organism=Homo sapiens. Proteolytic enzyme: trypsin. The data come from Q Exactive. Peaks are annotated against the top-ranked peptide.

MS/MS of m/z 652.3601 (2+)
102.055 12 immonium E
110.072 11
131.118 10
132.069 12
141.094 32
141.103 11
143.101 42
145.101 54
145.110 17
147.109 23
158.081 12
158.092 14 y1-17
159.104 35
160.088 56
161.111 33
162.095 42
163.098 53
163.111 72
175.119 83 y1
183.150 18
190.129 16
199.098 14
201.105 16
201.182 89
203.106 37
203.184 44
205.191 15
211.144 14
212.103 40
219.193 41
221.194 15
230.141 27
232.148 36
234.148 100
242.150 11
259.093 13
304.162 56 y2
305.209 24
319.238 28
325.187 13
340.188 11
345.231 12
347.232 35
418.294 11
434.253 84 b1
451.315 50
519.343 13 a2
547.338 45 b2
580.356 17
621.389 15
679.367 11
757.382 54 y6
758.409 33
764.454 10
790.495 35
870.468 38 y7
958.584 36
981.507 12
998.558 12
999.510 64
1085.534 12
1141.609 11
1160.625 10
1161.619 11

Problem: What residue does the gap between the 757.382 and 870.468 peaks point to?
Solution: The spacing of 113.086 matches leucine or isoleucine (L/I), whose residue mass is 113.084.

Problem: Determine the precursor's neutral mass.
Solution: Evaluating 2 × (m/z − 1.00728) gives 1302.706 Da.

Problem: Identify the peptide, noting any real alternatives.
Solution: [iTRAQ8plex]-ELPNIEER
Chance of being right: 0.90